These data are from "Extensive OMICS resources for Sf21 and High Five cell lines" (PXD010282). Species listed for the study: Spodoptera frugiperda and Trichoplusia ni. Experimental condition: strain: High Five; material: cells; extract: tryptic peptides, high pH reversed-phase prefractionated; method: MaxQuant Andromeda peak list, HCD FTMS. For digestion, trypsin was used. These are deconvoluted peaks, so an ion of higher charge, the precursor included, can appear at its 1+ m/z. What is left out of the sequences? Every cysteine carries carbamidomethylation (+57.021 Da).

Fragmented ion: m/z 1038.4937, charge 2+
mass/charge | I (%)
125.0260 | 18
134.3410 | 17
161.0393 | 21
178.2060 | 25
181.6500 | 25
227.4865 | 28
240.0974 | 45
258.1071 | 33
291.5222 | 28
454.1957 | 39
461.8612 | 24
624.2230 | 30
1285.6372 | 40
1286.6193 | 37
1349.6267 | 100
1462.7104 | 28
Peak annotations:
m/z 240.10: b(2)-H2O
m/z 258.11: b(2)
m/z 454.20: b(4)-H2O
m/z 1349.63: y(12)
m/z 1462.71: y(13)
Sequence: EQVDAALGAEEM(ox)VEQLAEK [0.60]